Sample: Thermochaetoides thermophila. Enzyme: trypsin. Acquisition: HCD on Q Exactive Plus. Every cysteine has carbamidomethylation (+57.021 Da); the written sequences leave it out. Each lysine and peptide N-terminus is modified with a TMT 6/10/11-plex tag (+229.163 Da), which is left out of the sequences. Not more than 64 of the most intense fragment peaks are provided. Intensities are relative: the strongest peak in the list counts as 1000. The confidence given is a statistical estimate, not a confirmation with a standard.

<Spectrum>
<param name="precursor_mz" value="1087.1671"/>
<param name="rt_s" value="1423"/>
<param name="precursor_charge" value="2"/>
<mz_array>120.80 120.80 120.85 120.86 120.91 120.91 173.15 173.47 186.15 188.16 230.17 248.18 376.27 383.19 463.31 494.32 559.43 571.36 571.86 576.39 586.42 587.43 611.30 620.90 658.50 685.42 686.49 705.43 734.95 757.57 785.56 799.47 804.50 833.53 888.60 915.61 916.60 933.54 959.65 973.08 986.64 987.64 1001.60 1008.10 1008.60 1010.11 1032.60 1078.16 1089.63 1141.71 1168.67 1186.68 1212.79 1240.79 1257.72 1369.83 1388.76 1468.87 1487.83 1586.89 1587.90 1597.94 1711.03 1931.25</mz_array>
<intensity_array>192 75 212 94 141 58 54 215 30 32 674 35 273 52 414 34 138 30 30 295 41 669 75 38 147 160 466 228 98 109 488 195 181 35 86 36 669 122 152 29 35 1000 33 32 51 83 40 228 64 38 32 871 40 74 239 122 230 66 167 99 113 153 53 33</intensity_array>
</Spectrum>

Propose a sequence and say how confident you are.
1. KVVMAPGVEVEISK, 99%

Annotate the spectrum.
whole tag = 230.17, y1 = 376.27, int. PGVE = 383.19, y2 = 463.31, a1 = 559.43, b7^2+ = 571.36, b7^2+ isotope = 571.86, y3 = 576.39, b1 = 587.43, int. PGVEVE = 611.30, b8^2+ = 620.90, a2 = 658.50, b9^2+ = 685.42, b2 = 686.49, y4 = 705.43, b10^2+ = 734.95, a3 = 757.57, b3 = 785.56, b11^2+ = 799.47, y5 = 804.50, a4 = 888.60, b4 = 916.60, y6 = 933.54, a5 = 959.65, b5 = 987.64, y7 = 1032.60, precursor-18^2+ = 1078.16, y8 = 1089.63, b7 = 1141.71, y9-18 = 1168.67, y9 = 1186.68, a8 = 1212.79, b8 = 1240.79, y10 = 1257.72, b9 = 1369.83, y11 = 1388.76, y12 = 1487.83, y13 = 1586.89, y13 isotope = 1587.90, b11 = 1597.94, b12 = 1711.03